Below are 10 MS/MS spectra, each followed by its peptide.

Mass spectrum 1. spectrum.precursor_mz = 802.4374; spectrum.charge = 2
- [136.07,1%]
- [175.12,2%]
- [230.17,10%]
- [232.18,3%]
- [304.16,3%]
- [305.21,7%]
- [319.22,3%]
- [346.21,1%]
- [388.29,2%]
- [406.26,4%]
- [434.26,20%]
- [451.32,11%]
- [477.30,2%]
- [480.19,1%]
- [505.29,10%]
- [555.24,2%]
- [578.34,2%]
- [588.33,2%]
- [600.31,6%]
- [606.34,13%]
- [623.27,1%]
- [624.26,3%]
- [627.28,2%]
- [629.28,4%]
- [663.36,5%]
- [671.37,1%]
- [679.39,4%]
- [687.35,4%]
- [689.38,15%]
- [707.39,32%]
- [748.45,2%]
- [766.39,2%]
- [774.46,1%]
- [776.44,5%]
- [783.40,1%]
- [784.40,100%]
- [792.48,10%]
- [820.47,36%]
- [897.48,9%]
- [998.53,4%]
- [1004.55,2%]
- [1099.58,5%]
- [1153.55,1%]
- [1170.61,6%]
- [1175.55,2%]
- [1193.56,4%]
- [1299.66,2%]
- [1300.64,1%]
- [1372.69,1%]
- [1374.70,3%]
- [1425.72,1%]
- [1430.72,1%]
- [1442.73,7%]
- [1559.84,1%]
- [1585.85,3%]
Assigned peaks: {"305.21": "whole tag", "406.26": "a1", "434.26": "b1", "451.32": "y1", "477.30": "a2", "505.29": "b2", "578.34": "a3", "588.33": "b3-H2O", "600.31": "y2", "606.34": "b3", "679.39": "a4", "687.35": "y3", "689.38": "b4-H2O", "707.39": "b4", "766.39": "y4-H2O", "784.40": "y4", "792.48": "a5", "820.47": "b5", "897.48": "y5", "998.53": "y6", "1004.55": "b7", "1099.58": "y7", "1153.55": "b8", "1170.61": "y8"}
Putative peptide: [+304.2071]-EATTIPSC[+45.9877]K[+304.2071]
Confidence: 0.90
Lower-ranked matches: -
Protein's organism: Mus musculus
Measured neutral mass: 1602.860 Da

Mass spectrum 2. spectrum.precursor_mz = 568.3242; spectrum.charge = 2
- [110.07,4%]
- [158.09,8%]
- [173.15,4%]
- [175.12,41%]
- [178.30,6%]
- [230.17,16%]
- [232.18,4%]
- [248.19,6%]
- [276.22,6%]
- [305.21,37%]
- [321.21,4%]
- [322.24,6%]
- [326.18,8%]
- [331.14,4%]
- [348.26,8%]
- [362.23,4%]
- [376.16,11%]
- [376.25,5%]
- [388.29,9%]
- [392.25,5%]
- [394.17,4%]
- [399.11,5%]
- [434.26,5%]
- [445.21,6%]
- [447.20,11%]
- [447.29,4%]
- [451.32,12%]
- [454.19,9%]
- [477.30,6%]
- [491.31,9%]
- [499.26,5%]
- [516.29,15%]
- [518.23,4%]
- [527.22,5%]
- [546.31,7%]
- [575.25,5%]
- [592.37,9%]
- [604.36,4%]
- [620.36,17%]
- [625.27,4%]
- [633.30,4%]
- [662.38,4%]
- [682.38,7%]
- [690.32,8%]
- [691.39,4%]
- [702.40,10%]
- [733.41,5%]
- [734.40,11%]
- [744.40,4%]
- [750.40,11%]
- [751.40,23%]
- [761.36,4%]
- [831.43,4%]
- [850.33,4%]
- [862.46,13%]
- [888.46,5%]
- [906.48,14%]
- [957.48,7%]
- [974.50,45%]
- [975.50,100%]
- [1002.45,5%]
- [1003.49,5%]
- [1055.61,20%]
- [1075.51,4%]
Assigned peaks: {"158.09": "y1-NH3", "175.12": "y1", "305.21": "whole tag", "392.25": "b1", "491.31": "b2", "499.26": "y4-NH3", "516.29": "y4", "620.36": "b3", "734.40": "b4", "744.40": "y6", "862.46": "b5"}
Putative peptide: (tmtpro)-SVENQVR
Confidence: 0.99
Lower-ranked matches: -
Elemental formula: C41[13C]7H83N13[15N]2O16
Calculated mass: 1134.6318 Da
Protein's organism: Mus musculus
Measured neutral mass: 1134.634 Da

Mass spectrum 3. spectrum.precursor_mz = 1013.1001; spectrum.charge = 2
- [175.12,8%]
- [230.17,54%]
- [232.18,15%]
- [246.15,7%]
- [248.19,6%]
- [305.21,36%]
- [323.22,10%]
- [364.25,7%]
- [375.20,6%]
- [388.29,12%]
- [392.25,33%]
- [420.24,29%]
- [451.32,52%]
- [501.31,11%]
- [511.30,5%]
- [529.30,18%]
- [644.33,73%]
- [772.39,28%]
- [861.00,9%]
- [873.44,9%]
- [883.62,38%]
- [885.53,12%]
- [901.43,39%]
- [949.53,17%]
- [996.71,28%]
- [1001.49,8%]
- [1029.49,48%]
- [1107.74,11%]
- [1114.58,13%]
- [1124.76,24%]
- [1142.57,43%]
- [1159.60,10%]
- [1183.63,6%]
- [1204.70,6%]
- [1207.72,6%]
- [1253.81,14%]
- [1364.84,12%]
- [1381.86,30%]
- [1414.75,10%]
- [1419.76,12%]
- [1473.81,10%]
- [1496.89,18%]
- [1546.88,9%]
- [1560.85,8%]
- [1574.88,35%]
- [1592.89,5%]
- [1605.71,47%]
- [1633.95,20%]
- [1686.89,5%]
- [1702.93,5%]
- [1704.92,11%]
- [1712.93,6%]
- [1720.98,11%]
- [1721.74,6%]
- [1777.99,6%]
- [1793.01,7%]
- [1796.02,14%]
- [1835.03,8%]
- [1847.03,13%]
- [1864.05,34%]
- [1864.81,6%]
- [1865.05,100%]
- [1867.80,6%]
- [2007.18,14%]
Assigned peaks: {"305.21": "whole tag", "364.25": "a1", "392.25": "b1", "451.32": "y1", "501.31": "a2", "511.30": "b2-H2O", "529.30": "b2", "644.33": "b3", "772.39": "b4", "873.44": "a5", "883.62": "y2", "901.43": "b5", "996.71": "y3", "1001.49": "a6", "1029.49": "b6", "1107.74": "y4-NH3", "1114.58": "a7", "1124.76": "y4", "1142.57": "b7", "1253.81": "y5", "1364.84": "y6-NH3", "1381.86": "y6", "1496.89": "y7", "1546.88": "a8", "1574.88": "b8", "1633.95": "y8"}
Putative peptide: (tmtpro)-SHDQEQLK(tmtpro)K(tmtpro)
Confidence: 0.99
Lower-ranked matches: -
Elemental formula: C70[13C]21H152N18[15N]6O26
Calculated mass: 2024.1836 Da
Protein's organism: Mus musculus
Measured neutral mass: 2024.186 Da

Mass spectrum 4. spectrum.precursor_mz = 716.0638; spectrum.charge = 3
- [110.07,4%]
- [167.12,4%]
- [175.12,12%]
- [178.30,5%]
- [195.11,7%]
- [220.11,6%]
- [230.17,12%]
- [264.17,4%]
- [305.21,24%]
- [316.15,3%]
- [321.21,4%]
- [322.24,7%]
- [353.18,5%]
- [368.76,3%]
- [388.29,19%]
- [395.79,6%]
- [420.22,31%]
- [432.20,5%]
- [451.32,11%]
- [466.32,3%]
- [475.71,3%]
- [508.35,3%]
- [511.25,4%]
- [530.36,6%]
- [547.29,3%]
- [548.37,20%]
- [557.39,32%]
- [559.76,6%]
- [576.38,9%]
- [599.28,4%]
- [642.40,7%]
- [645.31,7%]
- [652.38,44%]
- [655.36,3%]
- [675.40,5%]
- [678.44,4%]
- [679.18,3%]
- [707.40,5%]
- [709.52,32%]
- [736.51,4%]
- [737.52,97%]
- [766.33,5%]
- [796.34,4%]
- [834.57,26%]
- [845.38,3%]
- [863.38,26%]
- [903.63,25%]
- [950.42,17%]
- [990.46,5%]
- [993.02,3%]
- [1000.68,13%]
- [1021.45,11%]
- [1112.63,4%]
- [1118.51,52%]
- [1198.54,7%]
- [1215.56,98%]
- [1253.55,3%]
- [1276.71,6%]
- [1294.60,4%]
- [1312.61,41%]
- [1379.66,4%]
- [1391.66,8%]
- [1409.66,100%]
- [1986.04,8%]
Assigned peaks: {"167.12": "PP-CO internal", "175.12": "y1", "195.11": "PP internal", "305.21": "whole tag", "353.18": "PPAS internal", "420.22": "y4", "432.20": "y9 2+", "466.32": "b3 2+", "475.71": "y10 2+", "547.29": "PPPPAS internal", "559.76": "y12 2+", "599.28": "y13-H2O 2+", "642.40": "b7 2+", "709.52": "a1", "737.52": "b1", "766.33": "y8", "834.57": "b2", "845.38": "y9-H2O", "863.38": "y9", "903.63": "a3", "950.42": "y10", "1021.45": "y11", "1118.51": "y12", "1198.54": "y13-NH3", "1215.56": "y13", "1294.60": "y14-H2O", "1312.61": "y14", "1391.66": "y15-H2O", "1409.66": "y15"}
Putative peptide: (tmtpro)-K(tmtpro)PPPPASPGSSDSSAR
Confidence: 0.99
Lower-ranked matches: -
Elemental formula: C80[13C]14H154N22[15N]4O30
Calculated mass: 2145.1675 Da
Protein's organism: Mus musculus
Measured neutral mass: 2145.170 Da

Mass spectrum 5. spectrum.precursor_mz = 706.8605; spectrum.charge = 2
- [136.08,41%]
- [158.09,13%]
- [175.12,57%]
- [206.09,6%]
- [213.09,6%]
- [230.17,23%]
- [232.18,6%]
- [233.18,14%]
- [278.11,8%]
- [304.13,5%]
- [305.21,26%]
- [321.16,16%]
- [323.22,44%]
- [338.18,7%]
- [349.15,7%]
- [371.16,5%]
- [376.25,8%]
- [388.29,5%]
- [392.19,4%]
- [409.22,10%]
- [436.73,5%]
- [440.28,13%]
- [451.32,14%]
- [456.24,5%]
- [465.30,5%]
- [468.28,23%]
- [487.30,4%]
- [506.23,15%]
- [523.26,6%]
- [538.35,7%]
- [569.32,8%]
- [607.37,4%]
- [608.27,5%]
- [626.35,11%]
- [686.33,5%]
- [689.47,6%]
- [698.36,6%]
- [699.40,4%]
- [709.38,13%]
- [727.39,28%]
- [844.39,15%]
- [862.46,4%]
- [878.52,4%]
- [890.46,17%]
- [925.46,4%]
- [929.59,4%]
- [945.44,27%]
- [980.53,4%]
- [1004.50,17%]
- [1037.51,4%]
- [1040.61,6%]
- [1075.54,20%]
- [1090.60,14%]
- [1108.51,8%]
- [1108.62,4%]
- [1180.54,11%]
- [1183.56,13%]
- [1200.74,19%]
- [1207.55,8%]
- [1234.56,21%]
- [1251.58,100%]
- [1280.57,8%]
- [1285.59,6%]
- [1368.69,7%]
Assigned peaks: {"136.08": "immonium Y", "158.09": "y1-NH3", "175.12": "y1", "278.11": "YN internal", "305.21": "whole tag", "321.16": "y2-NH3", "338.18": "y2", "349.15": "YNA internal", "392.19": "y3-NH3", "409.22": "y3", "440.28": "a1", "468.28": "b1", "506.23": "y4-NH3", "523.26": "y4", "569.32": "b2", "626.35": "b3", "686.33": "y5", "699.40": "a4", "709.38": "b4-H2O", "727.39": "b4", "844.39": "y7", "862.46": "a5", "890.46": "b5", "945.44": "y8", "1004.50": "b6", "1075.54": "b7"}
Putative peptide: (tmtpro)-YTGTYNAYR
Confidence: 0.99
Lower-ranked matches: -
Elemental formula: C58[13C]7H94N14[15N]2O19
Calculated mass: 1411.7057 Da
Protein's organism: Mus musculus
Measured neutral mass: 1411.706 Da

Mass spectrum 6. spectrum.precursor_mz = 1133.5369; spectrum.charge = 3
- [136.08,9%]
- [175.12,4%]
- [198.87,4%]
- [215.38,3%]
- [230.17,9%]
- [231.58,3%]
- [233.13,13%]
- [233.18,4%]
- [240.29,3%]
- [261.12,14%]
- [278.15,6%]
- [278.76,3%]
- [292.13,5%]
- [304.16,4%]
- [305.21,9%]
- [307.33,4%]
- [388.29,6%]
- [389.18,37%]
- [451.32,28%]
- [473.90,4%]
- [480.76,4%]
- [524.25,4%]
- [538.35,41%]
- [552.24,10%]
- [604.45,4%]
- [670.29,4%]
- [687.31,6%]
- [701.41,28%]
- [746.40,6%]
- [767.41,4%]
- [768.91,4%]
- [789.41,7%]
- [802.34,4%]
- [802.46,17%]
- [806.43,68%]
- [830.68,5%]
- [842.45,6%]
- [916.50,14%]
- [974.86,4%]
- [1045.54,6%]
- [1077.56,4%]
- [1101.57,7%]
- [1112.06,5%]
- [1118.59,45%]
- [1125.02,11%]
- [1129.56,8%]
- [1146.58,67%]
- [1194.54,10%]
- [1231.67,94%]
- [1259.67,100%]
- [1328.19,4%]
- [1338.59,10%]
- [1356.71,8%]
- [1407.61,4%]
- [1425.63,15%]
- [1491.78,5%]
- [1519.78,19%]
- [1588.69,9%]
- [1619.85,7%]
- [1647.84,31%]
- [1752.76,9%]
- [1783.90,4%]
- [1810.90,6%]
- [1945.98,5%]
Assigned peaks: {"136.08": "immonium Y", "233.13": "PY-CO internal", "261.12": "PY internal", "292.13": "YQ internal", "305.21": "whole tag", "389.18": "PYQ internal", "451.32": "y1", "480.76": "b6 2+", "538.35": "y2", "552.24": "PYQY internal", "701.41": "y3", "789.41": "b4-NH3", "802.34": "PYQYYS internal", "802.46": "y4", "806.43": "b4", "916.50": "y5", "1045.54": "y6", "1118.59": "a7", "1129.56": "b7-NH3", "1146.58": "b7", "1194.54": "y7", "1231.67": "a8", "1259.67": "b8", "1338.59": "y9", "1356.71": "b9", "1407.61": "y10-H2O", "1425.63": "y10", "1491.78": "a10", "1519.78": "b10", "1588.69": "y11", "1619.85": "a11", "1647.84": "b11", "1810.90": "b12"}
Putative peptide: [+304.2071]-TREDGPWIPYQYYSGSC[+45.9877]ENTYSK[+304.2071]
Confidence: 0.90
Lower-ranked matches: -
Protein's organism: Mus musculus
Measured neutral mass: 3397.589 Da

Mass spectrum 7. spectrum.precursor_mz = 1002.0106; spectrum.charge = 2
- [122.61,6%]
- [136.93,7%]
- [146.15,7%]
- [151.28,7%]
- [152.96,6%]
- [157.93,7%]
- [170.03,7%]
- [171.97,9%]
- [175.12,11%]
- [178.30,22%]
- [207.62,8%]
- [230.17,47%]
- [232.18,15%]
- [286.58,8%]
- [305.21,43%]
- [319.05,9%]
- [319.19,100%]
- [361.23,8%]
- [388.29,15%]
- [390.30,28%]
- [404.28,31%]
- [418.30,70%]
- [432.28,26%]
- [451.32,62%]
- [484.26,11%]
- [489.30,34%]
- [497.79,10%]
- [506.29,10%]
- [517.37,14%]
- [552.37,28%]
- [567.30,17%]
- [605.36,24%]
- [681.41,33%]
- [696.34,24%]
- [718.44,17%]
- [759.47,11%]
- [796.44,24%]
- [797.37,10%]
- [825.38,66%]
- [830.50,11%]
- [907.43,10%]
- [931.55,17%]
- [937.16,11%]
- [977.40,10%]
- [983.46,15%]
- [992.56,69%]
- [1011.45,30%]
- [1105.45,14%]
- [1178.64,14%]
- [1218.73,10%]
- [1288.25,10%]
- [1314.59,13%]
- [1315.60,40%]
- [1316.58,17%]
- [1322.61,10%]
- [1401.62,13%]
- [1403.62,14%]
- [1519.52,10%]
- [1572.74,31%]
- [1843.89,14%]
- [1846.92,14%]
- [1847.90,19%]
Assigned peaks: {"305.21": "whole tag", "390.30": "a1", "418.30": "b1", "451.32": "y1", "552.37": "y2", "567.30": "b2", "681.41": "y3", "696.34": "b3", "796.44": "y4", "825.38": "b4", "983.46": "a5", "992.56": "y6", "1011.45": "b5", "1178.64": "y7", "1322.61": "b8"}
Putative peptide: [+304.2071]-LC[+45.9877]EEWPVDETK[+304.2071]
Confidence: 0.90
Lower-ranked matches: -
Protein's organism: Mus musculus
Measured neutral mass: 2002.007 Da

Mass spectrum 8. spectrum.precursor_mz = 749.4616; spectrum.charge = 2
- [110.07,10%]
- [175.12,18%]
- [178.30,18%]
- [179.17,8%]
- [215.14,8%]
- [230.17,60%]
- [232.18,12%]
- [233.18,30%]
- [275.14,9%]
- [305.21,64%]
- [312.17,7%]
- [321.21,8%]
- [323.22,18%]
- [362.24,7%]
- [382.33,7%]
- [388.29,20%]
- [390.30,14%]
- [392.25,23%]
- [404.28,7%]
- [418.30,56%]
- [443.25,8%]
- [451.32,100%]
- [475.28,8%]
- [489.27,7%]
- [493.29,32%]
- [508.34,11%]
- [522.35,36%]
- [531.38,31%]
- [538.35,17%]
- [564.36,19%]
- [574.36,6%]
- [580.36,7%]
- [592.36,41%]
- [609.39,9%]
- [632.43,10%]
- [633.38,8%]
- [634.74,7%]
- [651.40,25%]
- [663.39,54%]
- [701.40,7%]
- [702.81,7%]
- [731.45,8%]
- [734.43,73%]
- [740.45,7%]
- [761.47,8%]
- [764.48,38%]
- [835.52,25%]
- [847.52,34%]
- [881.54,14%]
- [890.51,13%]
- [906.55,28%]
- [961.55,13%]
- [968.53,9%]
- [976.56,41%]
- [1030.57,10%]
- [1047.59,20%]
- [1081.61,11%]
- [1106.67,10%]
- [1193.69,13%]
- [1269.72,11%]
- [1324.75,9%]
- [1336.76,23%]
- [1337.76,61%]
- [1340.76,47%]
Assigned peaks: {"305.21": "whole tag", "392.25": "b1", "451.32": "y1", "475.28": "b2-H2O", "493.29": "b2", "522.35": "y2", "564.36": "a3", "592.36": "b3", "633.38": "y3-H2O", "651.40": "y3", "663.39": "b4", "734.43": "b5", "740.45": "p-H2O 2+", "764.48": "y4", "835.52": "y5", "847.52": "b6", "906.55": "y6", "976.56": "b7", "1047.59": "b8", "1106.67": "y8"}
Putative peptide: (tmtpro)-STVAALEAK(tmtpro)
Confidence: 0.99
Lower-ranked matches: -
Elemental formula: C54[13C]14H118N12[15N]4O20
Calculated mass: 1496.9059 Da
Protein's organism: Mus musculus
Measured neutral mass: 1496.909 Da

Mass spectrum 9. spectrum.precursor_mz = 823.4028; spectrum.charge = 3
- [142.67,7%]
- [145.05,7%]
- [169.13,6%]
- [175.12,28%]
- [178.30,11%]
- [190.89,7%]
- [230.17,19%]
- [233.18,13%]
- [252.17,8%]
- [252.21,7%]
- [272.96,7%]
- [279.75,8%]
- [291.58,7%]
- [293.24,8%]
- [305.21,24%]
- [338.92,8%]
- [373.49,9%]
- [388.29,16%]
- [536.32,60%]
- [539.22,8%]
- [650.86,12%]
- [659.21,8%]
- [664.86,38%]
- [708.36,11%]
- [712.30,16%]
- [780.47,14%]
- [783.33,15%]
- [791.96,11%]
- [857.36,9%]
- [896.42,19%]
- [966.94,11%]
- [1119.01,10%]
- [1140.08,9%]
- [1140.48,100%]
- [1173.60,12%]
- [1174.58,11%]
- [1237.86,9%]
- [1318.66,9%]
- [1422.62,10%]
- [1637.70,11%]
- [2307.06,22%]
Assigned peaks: {"175.12": "y1", "305.21": "whole tag", "536.32": "y4", "664.86": "b6 2+", "708.36": "y6", "712.30": "b3", "783.33": "b4", "857.36": "y7", "896.42": "b5", "966.94": "b12 2+", "1140.48": "y10"}
Putative peptide: [+304.2071]-C[+45.9877]EEALK[+304.2071]PGEC[+45.9877]GDYVVR
Confidence: 0.90
Lower-ranked matches: -
Protein's organism: Mus musculus
Measured neutral mass: 2467.187 Da

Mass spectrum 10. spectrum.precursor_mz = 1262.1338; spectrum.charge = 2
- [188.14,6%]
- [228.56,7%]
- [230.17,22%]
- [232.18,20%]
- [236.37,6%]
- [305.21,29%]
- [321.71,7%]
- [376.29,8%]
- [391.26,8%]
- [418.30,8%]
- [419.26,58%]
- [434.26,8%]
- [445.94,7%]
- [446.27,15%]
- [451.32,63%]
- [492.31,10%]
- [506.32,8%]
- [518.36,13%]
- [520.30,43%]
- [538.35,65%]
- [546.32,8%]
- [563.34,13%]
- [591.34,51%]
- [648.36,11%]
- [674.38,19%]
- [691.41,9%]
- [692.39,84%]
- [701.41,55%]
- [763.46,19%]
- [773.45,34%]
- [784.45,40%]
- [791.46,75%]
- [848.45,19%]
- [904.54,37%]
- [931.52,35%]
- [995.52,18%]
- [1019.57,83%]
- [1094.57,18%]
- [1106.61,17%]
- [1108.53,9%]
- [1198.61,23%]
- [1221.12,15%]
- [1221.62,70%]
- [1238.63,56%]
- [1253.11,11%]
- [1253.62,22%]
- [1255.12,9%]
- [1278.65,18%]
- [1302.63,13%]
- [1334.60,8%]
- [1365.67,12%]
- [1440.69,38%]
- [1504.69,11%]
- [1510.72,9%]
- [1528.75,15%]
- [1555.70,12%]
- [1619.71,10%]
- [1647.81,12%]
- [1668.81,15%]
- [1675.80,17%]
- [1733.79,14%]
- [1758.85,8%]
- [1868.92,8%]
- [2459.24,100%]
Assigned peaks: {"305.21": "whole tag", "391.26": "a1", "419.26": "b1", "451.32": "y1", "492.31": "a2", "520.30": "b2", "538.35": "y2", "563.34": "a3", "591.34": "b3", "674.38": "b4-H2O", "692.39": "b4", "701.41": "y3", "763.46": "a5", "773.45": "b5-H2O", "784.45": "y4-CH4SO", "791.46": "b5", "848.45": "y4", "904.54": "b6", "931.52": "y5-CH4SO", "995.52": "y5", "1019.57": "b7", "1094.57": "y6-CH4SO", "1106.61": "b8", "1221.62": "b9", "1238.63": "y8-CH4SO", "1253.62": "p-NH3 2+", "1278.65": "b10", "1302.63": "y8", "1365.67": "b11", "1440.69": "y10-CH4SO", "1504.69": "y10", "1510.72": "b12-H2O", "1528.75": "b12", "1619.71": "y11", "1647.81": "a13", "1668.81": "y12-CH4SO", "1675.80": "b13", "1758.85": "b14-CH4SO", "1868.92": "y14-CH4SO"}
Putative peptide: (tmtpro)-NTATVLDSDGSYFM(ox)YSK(tmtpro)
Confidence: 0.99
Lower-ranked matches: -
Elemental formula: C99[13C]14H173N21[15N]4O37S
Calculated mass: 2522.2496 Da
Measured neutral mass: 2522.253 Da

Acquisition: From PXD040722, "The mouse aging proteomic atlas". Organism of origin: Mus musculus. Proteomic atlas of aging across eight mouse tissues (aorta, brain, heart, kidney, liver, lung, gastrocnemius muscle, abdominal skin) from male mice aged 6, 15, 24 and 30 months, with 4 biological replicates per age. Whole-tissue lysates and, for five tissues, a low-soluble protein-enriched fraction were analysed with TMT16plex labelling, so each multiplexed run combines all ages. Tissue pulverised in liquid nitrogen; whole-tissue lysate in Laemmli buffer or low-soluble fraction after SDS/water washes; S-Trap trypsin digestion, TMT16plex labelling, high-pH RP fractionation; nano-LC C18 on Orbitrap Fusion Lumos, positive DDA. Proteolysis: trypsin. Recorded on Orbitrap Fusion Lumos.